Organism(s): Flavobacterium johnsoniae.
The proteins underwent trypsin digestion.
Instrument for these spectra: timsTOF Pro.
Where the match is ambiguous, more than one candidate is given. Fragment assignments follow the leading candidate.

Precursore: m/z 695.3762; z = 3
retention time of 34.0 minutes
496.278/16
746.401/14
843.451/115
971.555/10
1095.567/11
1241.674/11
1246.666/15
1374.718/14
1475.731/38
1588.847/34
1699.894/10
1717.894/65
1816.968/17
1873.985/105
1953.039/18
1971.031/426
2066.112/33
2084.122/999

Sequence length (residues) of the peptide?
It has 20 residues.

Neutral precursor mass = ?
2083.107 Da, from (m/z − 1.00728) × 3.

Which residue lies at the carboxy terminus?
Arginine, i.e. R.

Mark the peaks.
746.401 = y7 | 843.451 = y8 +P | 971.555 = y9 +K | 1246.666 = y12 +TSS | 1374.718 = y13 +Q | 1588.847 = y15 +LT | 1717.894 = y16 +E | 1816.968 = y17 +V | 1873.985 = y18 +G | 1971.031 = y19 +P | 496.278 = b5 | 1241.674 = b12 | 1699.894 = y16-H2O | 1953.039 = y19-H2O | 1095.567 = b11-H2O | 2084.122 = precursor

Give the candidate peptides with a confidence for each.
LPGVELTQTSSKPGAAMQIR
Assignment confidence: 99%

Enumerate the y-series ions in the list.
y7, y8, y9, y12, y13, y15, y16, y17, y18 and y19.

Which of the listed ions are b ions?
b5 and b12.

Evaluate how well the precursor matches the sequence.
Error -1.3 ppm vs. calculated m/z 695.3771.

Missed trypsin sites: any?
No.